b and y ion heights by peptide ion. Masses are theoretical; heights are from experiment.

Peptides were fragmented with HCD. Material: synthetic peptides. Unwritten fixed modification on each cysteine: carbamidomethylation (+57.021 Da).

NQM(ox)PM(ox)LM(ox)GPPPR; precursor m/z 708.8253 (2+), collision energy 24
175.119 (I=23) <y1>
243.109 (I=445) <b2>
272.172 (I=27) <y2>
369.224 (I=27) <y3>
390.144 (I=409) <b3>
466.277 (I=74) <y4>
514.257 (I=198) <y9++>
523.299 (I=119) <y5>
587.775 (I=279) <y10++>
651.804 (I=99) <y11++>
670.334 (I=97) <y6>
783.418 (I=26) <y7>
951.373 (I=30) <b8>
1027.506 (I=1000) <y9>
1174.542 (I=137) <y10>

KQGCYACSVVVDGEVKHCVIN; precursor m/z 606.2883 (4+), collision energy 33
133.061 (I=1000) <y1>
246.145 (I=244) <y2>
257.161 (I=57) <b2>
319.142 (I=53) <b5++>
354.660 (I=203) <b6++>
474.213 (I=347) <b4>
505.244 (I=43) <y4>
528.269 (I=203) <y9++>
577.260 (I=101) <b10++>
585.782 (I=205) <y10++>
626.794 (I=94) <b11++>
635.316 (I=407) <y11++>
637.276 (I=541) <b5>
642.303 (I=204) <y5>
684.851 (I=405) <y12++>
708.313 (I=454) <b6>
734.385 (I=93) <y13++>
770.398 (I=206) <y6>
777.340 (I=74) <b14++>
777.901 (I=177) <y14++>
857.916 (I=87) <y15++>
955.376 (I=191) <b8>
1054.444 (I=120) <b9>
1055.530 (I=83) <y9>
1170.557 (I=184) <y10>
1269.626 (I=87) <y11>

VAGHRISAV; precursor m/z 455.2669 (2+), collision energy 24
118.086 (I=65) <y1>
171.113 (I=266) <b2>
189.123 (I=75) <y2>
228.134 (I=42) <b3>
276.155 (I=52) <y3>
317.693 (I=20) <b6++>
341.703 (I=139) <y6++>
361.209 (I=227) <b7++>
365.193 (I=52) <b4>
370.214 (I=823) <y7++>
389.239 (I=28) <y4>
396.727 (I=539) <b8++>
405.733 (I=1000) <y8++>
521.294 (I=66) <b5>
545.341 (I=128) <y5>
634.378 (I=87) <b6>
682.399 (I=91) <y6>
721.410 (I=85) <b7>
739.421 (I=722) <y7>
792.448 (I=111) <b8>
810.458 (I=277) <y8>

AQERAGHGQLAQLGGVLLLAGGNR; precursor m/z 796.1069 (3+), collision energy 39
175.119 (I=236) <y1>
200.103 (I=109) <b2>
346.183 (I=19) <y3>
375.686 (I=142) <b7++>
403.205 (I=112) <y4>
404.196 (I=297) <b8++>
468.226 (I=1000) <b9++>
474.242 (I=161) <y5>
485.247 (I=65) <b4>
524.768 (I=269) <b10++>
556.284 (I=35) <b5>
560.286 (I=187) <b11++>
587.326 (I=189) <y6>
613.305 (I=108) <b6>
624.316 (I=115) <b12++>
680.858 (I=28) <b13++>
700.410 (I=186) <y7>
709.368 (I=32) <b14++>
737.879 (I=31) <b15++>
750.364 (I=143) <b7>
807.386 (I=200) <b8>
813.494 (I=208) <y8>
912.562 (I=36) <y9>
935.444 (I=100) <b9>
969.584 (I=73) <y10>
1026.605 (I=428) <y11>
1048.528 (I=27) <b10>
1119.565 (I=77) <b11>
1139.690 (I=206) <y12>
1247.624 (I=17) <b12>
1267.748 (I=89) <y13>
1338.785 (I=68) <y14>

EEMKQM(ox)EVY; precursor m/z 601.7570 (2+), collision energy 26
182.081 (I=1000) <y1>
259.092 (I=319) <b2>
281.150 (I=318) <y2>
323.647 (I=9) <b5++>
390.133 (I=41) <b3>
397.165 (I=33) <b6++>
410.192 (I=14) <y3>
461.686 (I=495) <b7++>
472.714 (I=16) <y7++>
511.220 (I=170) <b8++>
518.228 (I=19) <b4>
557.228 (I=20) <y4>
646.286 (I=60) <b5>
685.286 (I=30) <y5>
793.322 (I=142) <b6>
813.381 (I=179) <y6>
922.365 (I=739) <b7>
944.422 (I=284) <y7>
1021.433 (I=328) <b8>

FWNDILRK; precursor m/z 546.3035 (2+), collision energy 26
147.113 (I=68) <y1>
303.214 (I=52) <y2>
334.155 (I=382) <b2>
379.730 (I=49) <y6++>
416.298 (I=76) <y3>
448.198 (I=37) <b3>
472.769 (I=309) <y7++>
529.382 (I=113) <y4>
563.225 (I=87) <b4>
644.409 (I=186) <y5>
676.309 (I=19) <b5>
758.452 (I=1000) <y6>
944.531 (I=103) <y7>
945.494 (I=113) <b7>

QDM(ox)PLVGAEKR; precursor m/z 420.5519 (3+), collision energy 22
152.111 (I=13) <y2++>
175.119 (I=15) <y1>
216.632 (I=5) <y3++>
244.093 (I=24) <b2>
252.150 (I=16) <y4++>
280.661 (I=217) <y5++>
303.214 (I=35) <y2>
330.195 (I=131) <y6++>
386.737 (I=58) <y7++>
391.128 (I=27) <b3>
432.257 (I=31) <y3>
435.264 (I=1000) <y8++>
488.181 (I=18) <b4>
503.294 (I=28) <y4>
508.781 (I=100) <y9++>
543.268 (I=2) <b10++>
560.315 (I=253) <y5>
566.295 (I=64) <y10++>
601.265 (I=57) <b5>
659.383 (I=99) <y6>
700.333 (I=5) <b6>
757.355 (I=4) <b7>
772.468 (I=7) <y7>
869.520 (I=8) <y8>

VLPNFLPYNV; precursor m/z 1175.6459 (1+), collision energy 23
232.129 (I=22) <y2>
492.245 (I=830) <y4>
571.324 (I=213) <b5>
605.329 (I=156) <y5>
684.408 (I=1000) <b6>
752.398 (I=39) <y6>
781.461 (I=43) <b7>
944.524 (I=68) <b8>
963.493 (I=805) <y8>
1058.567 (I=91) <b9>
1076.578 (I=21) <y9>

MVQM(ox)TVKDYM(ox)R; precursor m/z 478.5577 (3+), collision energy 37
175.119 (I=1000) <y1>
231.116 (I=237) <b2>
322.154 (I=75) <y2>
359.175 (I=62) <b3>
364.673 (I=195) <y5++>
464.731 (I=193) <y7++>
485.218 (I=492) <y3>
538.249 (I=188) <y8++>
600.245 (I=495) <y4>
602.278 (I=202) <y9++>
651.813 (I=87) <y10++>
728.340 (I=635) <y5>
827.408 (I=205) <y6>
928.456 (I=249) <y7>
1075.491 (I=67) <y8>

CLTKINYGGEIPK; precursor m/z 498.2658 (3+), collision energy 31
147.113 (I=126) <y1>
244.166 (I=1000) <y2>
272.160 (I=13) <y5++>
274.122 (I=146) <b2>
300.671 (I=5) <y6++>
308.678 (I=6) <b5++>
357.250 (I=111) <y3>
365.699 (I=19) <b6++>
375.170 (I=83) <b3>
382.203 (I=36) <y7++>
439.224 (I=12) <y8++>
447.231 (I=12) <b7++>
475.742 (I=13) <b8++>
486.292 (I=15) <y4>
503.265 (I=38) <b4>
504.253 (I=21) <b9++>
543.314 (I=146) <y5>
559.814 (I=91) <y10++>
568.774 (I=40) <b10++>
600.335 (I=499) <y6>
610.338 (I=432) <y11++>
616.349 (I=91) <b5>
666.880 (I=75) <y12++>
730.392 (I=98) <b6>
763.398 (I=180) <y7>
877.441 (I=151) <y8>
893.455 (I=12) <b7>
950.476 (I=5) <b8>
990.525 (I=156) <y9>
1007.498 (I=12) <b9>
1136.541 (I=52) <b10>

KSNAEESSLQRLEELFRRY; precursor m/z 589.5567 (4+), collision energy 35
182.081 (I=136) <y1>
216.134 (I=64) <b2>
247.645 (I=3) <y3++>
321.180 (I=5) <y4++>
330.177 (I=14) <b3>
338.179 (I=19) <y7+++>
338.182 (I=19) <y2>
377.722 (I=209) <y5++>
401.214 (I=20) <b4>
427.907 (I=5) <y9+++>
442.243 (I=135) <y6++>
470.593 (I=4) <y10+++>
506.764 (I=9) <y7++>
508.288 (I=11) <y11+++>
530.257 (I=22) <b5>
563.306 (I=32) <y8++>
566.309 (I=220) <y13+++>
609.323 (I=140) <y14+++>
641.357 (I=4) <y9++>
652.338 (I=152) <y15+++>
659.299 (I=23) <b6>
676.017 (I=193) <y16+++>
705.386 (I=9) <y10++>
714.031 (I=377) <y17+++>
736.871 (I=20) <b13++>
743.042 (I=1000) <y18+++>
754.436 (I=11) <y5>
761.928 (I=14) <y11++>
801.392 (I=25) <b14++>
805.444 (I=10) <y12++>
848.960 (I=114) <y13++>
913.481 (I=23) <y14++>
946.448 (I=11) <b9>
978.003 (I=25) <y15++>
1013.521 (I=25) <y16++>